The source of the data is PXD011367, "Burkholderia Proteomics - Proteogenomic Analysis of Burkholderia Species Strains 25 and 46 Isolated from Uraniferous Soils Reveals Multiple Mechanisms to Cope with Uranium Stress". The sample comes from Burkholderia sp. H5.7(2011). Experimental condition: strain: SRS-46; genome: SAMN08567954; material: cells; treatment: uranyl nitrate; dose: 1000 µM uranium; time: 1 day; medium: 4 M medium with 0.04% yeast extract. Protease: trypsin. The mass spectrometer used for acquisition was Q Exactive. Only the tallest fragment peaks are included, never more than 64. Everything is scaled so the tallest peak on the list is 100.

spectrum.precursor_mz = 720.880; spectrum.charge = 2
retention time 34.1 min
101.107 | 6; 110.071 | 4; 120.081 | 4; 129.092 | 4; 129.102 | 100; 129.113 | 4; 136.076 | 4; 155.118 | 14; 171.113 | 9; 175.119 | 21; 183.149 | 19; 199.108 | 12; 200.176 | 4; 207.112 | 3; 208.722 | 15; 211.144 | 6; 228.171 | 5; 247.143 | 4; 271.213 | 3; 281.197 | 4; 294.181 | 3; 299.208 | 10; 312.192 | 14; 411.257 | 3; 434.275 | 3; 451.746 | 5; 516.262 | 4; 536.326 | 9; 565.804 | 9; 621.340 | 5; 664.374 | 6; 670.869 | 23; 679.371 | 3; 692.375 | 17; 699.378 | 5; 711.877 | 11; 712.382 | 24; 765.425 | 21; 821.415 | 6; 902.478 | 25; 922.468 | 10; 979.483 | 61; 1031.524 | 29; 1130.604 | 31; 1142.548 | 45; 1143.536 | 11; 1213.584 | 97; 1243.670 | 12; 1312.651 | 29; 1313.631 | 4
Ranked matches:
1) KVAYGTEAGLFER: 0.99
PTMs: none | Theoretical neutral mass: 1439.7409 Da | Share of listed intensity explained: 46% | Cleavages seen: 9 of 12 | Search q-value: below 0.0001 | Observed mass: 1439.745 Da
Matched peaks:
y1: 175.119
y5: 621.340
y6: 692.375
y7: 821.415
y8: 922.468
y9: 979.483
y10: 1142.548
y11: 1213.584
y12: 1312.651
b2: 228.171
b3: 299.208
b2-NH3: 211.144
b3-H2O: 281.197
a1: 101.107
a2: 200.176
a3: 271.213
parent-H2O^2+: 711.877
internal VA: 171.113
Imm-F: 120.081
Imm-R: 129.113
Imm-Y: 136.076
Further peaks fit a co-eluting peptide: TPIVEHTQLFTR (2+, m/z 721.39): b2 199.108, b3 312.192, b4 411.257, y5 664.374, y6 765.425, y7 902.478, y8 1031.524